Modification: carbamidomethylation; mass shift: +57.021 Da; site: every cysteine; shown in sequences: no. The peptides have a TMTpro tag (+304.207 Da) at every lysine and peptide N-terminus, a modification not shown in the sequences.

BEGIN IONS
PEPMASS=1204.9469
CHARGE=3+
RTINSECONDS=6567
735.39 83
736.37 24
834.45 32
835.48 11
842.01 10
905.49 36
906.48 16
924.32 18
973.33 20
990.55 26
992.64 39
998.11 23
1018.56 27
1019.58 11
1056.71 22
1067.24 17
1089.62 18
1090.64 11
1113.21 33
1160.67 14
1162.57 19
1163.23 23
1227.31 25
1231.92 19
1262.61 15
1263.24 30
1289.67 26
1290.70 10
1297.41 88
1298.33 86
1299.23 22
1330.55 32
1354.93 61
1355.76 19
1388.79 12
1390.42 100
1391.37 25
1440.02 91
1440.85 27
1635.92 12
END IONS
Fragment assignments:
y7: 735.39
y8: 834.45
y9: 905.49
y10: 1018.56
y11: 1089.62
y12: 1160.67
y13: 1289.67
y14: 1388.79
b14 2+: 992.64
b15 2+: 1056.71
b16 2+: 1113.21
b17 2+: 1162.57
b18 2+: 1227.31
b19 2+: 1262.61
b21 2+: 1354.93
b22 2+: 1390.42
b23 2+: 1440.02
y7 13C: 736.37
y8 13C: 835.48
y9 13C: 906.48
y10 13C: 1019.58
y11 13C: 1090.64
y13 13C: 1290.70
Best match: SLRDDYEVSCPELDQLVEAALAVPGVYGSR
Confidence in the match: 90%
Chemical formula: C151[13C]7H251N39[15N]2O53S
Theoretical neutral mass: 3611.8102 Da
Cleavages seen: 10 of 29
Organism: Homo sapiens

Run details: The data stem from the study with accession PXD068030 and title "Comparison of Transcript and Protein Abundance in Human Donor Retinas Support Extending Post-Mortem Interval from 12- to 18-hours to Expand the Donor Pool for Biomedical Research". Species: Homo sapiens. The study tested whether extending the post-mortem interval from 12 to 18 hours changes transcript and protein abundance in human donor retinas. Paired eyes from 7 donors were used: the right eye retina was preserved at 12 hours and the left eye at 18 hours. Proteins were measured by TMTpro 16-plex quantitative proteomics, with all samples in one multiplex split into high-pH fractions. Conditions of this sample: material: retina (macular punch inferior to fovea); mixed in multiplex: post-mortem interval 12 h and 18 h, 7 donors; fraction: high pH fraction 27% acetonitrile. Digestion of the proteins employed trypsin. The instrument in this experiment was Orbitrap Eclipse; ions were fragmented by CID. Fragment masses are of low resolution, good to about 0.5 m/z.